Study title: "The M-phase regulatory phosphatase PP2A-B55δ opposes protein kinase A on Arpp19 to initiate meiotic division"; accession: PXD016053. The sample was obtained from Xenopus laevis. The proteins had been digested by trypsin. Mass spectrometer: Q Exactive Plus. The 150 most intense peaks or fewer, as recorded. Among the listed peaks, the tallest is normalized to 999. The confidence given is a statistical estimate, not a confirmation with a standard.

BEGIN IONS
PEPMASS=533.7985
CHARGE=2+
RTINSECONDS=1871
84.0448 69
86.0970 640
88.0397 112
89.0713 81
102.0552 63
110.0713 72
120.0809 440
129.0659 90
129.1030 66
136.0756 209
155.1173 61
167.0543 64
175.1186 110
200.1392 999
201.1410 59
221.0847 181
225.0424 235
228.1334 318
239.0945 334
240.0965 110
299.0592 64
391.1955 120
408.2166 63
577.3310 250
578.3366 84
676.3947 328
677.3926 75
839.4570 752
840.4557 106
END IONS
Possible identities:
1. NIYVISTTR [high, 99%]
Mods: none | Chemical formula: C47H79N13O15 | Intensity explained: 66% | Order not shown by the fragments: N1-I2, I5-T8
Annotation:
mz,ion
200.1392,a2
839.4570,y7
86.0970,imm. L/I
676.3947,y6
228.1334,b2
577.3310,y5
136.0756,imm. Y
391.1955,b3
175.1186,y1
840.4557,y7 isotope
578.3366,y5 isotope
677.3926,y6 isotope
201.1410,a2 isotope